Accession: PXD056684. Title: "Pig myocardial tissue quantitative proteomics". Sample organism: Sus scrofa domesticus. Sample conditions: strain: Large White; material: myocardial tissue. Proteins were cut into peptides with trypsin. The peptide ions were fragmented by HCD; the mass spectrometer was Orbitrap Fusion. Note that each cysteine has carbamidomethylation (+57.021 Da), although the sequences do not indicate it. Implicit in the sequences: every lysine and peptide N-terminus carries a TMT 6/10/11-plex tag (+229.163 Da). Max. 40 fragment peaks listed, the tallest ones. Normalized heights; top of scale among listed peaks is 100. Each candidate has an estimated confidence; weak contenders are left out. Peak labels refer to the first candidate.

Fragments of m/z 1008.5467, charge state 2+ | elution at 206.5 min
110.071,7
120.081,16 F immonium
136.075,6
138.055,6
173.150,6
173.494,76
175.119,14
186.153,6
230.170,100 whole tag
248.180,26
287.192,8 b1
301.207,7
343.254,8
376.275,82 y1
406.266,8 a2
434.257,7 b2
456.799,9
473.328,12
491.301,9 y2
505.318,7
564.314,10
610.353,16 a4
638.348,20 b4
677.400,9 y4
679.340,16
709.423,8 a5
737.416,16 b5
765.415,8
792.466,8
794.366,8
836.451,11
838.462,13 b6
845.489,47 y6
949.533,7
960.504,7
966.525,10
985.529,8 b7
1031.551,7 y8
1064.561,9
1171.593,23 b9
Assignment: GFGFVTFADPASVDK 99%
Modifications: only the fixed ones
Formula: C89[13C]8H144N18[15N]2O26
Intensity explained: 59%
Bond coverage: 10 of 14
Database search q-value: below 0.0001
Neutral mass: 2015.079 Da
Residues the ladder does not order: G3-F4, A8-D9, P10-A11, S12-V13